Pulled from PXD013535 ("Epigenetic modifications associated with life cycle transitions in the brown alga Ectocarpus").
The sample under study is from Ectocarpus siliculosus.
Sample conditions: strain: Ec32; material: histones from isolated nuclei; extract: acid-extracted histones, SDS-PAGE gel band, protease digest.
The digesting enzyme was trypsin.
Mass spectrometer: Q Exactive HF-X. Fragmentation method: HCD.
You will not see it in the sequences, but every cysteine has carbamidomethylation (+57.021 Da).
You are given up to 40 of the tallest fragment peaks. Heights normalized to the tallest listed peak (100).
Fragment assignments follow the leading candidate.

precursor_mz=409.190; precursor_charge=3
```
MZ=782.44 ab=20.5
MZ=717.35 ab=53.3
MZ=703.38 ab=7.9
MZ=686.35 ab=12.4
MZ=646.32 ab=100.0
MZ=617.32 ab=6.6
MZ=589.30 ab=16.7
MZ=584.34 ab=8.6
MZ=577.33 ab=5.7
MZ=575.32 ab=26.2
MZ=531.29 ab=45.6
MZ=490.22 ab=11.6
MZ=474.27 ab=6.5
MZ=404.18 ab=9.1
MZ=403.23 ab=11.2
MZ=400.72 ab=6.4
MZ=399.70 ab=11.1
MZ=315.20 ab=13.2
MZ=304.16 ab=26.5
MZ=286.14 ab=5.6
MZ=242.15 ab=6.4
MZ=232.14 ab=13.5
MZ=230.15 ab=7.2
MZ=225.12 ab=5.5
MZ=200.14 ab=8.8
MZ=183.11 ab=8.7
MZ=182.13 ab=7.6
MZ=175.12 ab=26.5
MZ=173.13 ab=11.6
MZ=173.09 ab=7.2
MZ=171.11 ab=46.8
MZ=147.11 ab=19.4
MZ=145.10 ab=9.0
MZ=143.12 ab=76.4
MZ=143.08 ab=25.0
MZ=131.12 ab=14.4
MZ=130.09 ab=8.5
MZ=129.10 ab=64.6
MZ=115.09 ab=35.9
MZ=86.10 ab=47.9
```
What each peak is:
175.12	y1
232.14	y2
404.18	y4
717.35	y7
Candidate peptides:
1. QQHDVDVGDGR [highly likely, 90%]
Calculated monoisotopic mass: 1224.5483 Da; Cleavages seen: 4 of 10; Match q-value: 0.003; Protein match: Uncharacterized protein (Esi_0009_0011, D8LTK7); Residues: 263-273; Taxon: Ectocarpus siliculosus; Precursor neutral mass: 1224.548 Da; Residues whose order the peaks leave open: Q1-D4, V5-V7, G8-D9